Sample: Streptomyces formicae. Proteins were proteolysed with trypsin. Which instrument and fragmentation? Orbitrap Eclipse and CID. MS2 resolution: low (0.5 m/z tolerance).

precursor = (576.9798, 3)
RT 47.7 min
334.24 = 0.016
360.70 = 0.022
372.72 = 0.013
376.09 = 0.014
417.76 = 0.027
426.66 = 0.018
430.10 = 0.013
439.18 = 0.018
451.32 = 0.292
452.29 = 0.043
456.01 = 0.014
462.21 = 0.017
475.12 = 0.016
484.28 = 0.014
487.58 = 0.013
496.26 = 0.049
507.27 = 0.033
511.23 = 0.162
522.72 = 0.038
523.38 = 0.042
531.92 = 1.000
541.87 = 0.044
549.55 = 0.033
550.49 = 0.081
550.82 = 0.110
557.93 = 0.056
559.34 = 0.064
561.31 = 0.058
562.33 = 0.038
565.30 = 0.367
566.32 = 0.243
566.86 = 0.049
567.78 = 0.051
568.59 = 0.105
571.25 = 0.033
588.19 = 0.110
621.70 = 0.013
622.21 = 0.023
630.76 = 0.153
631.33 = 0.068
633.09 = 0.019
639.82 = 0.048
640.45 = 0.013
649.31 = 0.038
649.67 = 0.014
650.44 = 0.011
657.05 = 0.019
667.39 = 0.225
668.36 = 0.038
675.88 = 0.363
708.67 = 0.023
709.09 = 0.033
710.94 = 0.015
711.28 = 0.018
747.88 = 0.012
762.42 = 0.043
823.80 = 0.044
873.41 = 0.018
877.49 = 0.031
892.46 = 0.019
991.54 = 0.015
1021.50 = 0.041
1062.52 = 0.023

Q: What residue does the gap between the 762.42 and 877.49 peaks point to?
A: gap=115.07; residue=aspartate (D); residue mass=115.03

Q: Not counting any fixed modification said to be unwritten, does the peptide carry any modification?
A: Yes, the peptide is modified: a TMTpro tag on the N-terminus and a TMTpro tag on K11.

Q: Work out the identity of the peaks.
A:
- 451.32: y1 +K[TMTpro]
- 667.39: y3 +SE
- 762.42: b5
- 877.49: b6 +D
- 496.26: b7++ +N
- 1062.52: b8 +A
- 531.92: b8++
- 639.82: b10++ +SE
- 630.76: b10-H2O++
- 452.29: y1 isotope
- 668.36: y3 isotope

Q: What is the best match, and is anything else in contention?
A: [TMTpro]-ADGTLDNASEK[TMTpro], probability 99%